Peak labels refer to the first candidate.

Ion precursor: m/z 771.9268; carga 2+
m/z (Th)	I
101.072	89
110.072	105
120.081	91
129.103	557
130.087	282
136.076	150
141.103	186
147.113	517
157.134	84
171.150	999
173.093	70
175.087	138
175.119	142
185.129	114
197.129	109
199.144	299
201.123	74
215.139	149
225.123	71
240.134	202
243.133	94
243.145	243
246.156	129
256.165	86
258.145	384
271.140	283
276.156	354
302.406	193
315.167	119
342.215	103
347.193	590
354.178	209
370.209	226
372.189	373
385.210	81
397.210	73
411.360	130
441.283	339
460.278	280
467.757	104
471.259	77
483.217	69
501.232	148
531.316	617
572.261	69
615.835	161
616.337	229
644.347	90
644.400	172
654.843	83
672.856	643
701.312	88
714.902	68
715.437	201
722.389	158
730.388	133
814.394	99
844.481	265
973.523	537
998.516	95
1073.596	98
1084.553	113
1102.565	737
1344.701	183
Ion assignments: y1 at 147.113, y2 at 276.156, y3 at 347.193, y4 at 460.278, y5 at 531.316, y6 at 644.400, y7 at 715.437, y8 at 844.481, y9 at 973.523, y10 at 1102.565, y11 at 1344.701, y11(2+) at 672.856, y12(2+) at 722.389, b2 at 199.144, b3 at 441.283, y1-H2O at 129.103, y1-NH3 at 130.087, y2-H2O at 258.145, y10-H2O at 1084.553, a2 at 171.150, internal AI-CO at 157.134, internal AI at 185.129, internal AIA at 256.165, internal VK[GG] at 342.215, internal K[GG]E-H2O at 354.178, internal K[GG]E at 372.189, internal EAIA at 385.210, internal VK[GG]E at 471.259, internal K[GG]EE-H2O at 483.217, internal K[GG]EE at 501.232
Possible sequences:
#1 VVK[GG]EEEAIALAEK	0.99
Modified residues: a diglycine remnant of ubiquitin on K3 | Precursor mass error: +5.8 ppm | Explained intensity: 69% | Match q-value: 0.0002 | Species: Homo sapiens | Neutral mass: 1541.839 Da

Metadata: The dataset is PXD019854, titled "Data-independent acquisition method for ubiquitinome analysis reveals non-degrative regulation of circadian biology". Source organism: Homo sapiens. Experimental condition: strain: U2OS; material: cells; treatment: MG132 (proteasome inhibitor); dose: 10 µM; time: 4 h; medium: DMEM with 10% fetal bovine serum; extract: diGly (K-ε-GG) antibody enrichment; fraction: pool P1. The peptides result from digestion with trypsin. Fragmentation: HCD; instrument: Q Exactive.